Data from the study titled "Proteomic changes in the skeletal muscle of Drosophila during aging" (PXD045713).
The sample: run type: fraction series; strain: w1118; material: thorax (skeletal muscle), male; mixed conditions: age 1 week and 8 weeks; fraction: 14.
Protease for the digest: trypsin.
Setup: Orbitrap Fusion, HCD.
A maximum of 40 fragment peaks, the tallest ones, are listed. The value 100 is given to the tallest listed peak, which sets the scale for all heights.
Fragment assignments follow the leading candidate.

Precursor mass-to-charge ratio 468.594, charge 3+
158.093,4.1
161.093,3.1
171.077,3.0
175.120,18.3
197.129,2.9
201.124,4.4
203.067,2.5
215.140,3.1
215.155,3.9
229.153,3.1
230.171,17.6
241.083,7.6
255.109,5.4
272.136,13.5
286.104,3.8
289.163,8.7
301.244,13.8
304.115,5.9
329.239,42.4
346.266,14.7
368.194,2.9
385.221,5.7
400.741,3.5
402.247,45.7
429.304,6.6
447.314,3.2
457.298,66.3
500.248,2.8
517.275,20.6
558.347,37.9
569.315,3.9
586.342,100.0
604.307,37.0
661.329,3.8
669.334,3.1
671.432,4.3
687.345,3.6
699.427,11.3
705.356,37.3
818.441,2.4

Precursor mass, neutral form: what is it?
Subtract 1.00728 from the m/z and multiply the result by 3: 1402.760 Da.

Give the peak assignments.
- 586.34: b3
- 457.30: b2
- 402.25: y3
- 329.24: b1
- 558.35: a3
- 705.36: y6
- 604.31: y5
- 517.28: y4
- 175.12: y1
- 230.17: tag ion
- 301.24: a1
- 272.14: y2-NH3
- 699.43: b4
- 289.16: y2
- 429.30: a2
- 304.12: internal-TSD
- 385.22: y3-NH3
- 671.43: a4
- 158.09: y1-NH3
- 569.32: b3-NH3
- 286.10: internal-TSD-H2O
- 687.35: y6-H2O
- 215.14: internal-LT
- 197.13: internal-LT-H2O
- 500.25: y4-NH3
- 203.07: internal-SD
- 818.44: y7

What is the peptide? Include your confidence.
(tmt)-VQELTSDLNR
P(correct): 99%

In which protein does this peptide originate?
Endoplasmic reticulum transmembrane protein (Dmel\CG13887, Q9W0M4), residues 176 to 185.